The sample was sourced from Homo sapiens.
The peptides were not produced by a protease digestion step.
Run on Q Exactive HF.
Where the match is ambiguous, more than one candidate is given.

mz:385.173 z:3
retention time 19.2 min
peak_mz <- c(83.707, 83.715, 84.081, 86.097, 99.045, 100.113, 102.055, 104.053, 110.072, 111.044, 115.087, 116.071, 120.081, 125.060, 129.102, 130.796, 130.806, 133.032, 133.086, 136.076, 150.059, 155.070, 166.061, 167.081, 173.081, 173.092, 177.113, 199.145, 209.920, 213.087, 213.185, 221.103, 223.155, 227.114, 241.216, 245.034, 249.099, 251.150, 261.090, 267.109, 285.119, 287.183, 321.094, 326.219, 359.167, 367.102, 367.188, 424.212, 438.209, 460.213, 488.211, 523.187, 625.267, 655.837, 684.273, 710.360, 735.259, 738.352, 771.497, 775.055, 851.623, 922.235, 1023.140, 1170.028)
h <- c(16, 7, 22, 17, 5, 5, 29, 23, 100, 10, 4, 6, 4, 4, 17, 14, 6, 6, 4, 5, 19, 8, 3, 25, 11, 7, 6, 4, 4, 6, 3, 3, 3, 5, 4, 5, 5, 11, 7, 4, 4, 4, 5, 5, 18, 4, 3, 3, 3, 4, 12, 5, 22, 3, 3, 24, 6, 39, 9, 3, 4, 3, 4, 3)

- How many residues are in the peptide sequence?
  The peptide is 9 residues long.

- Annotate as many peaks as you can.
  imm. L/I 86.10
imm. E 102.06
imm. M 104.05
imm. H 110.07
y1 150.06
internal HL-CO 223.16
b2-NH3 227.11
internal EH-H2O 249.10
internal HL 251.15
y2-H2O 261.09
internal EH 267.11
b3 359.17
b7 2+ 438.21
a4 460.21
b4 488.21
b5 625.27
a6 710.36
b6 738.35

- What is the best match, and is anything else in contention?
  SRDEHLHEM (near certain, 99%)

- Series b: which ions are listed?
  b3, b4, b5, b6 and b7.

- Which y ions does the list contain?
  y1.

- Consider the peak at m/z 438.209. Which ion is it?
  Peak at m/z 438.209, assigned b7 2+: the first 7 residues (SRDEHLH), charge 2+.

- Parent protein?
  NBAS subunit of NRZ tethering complex (NBAS, A2RRP1), residues 2262 to 2270.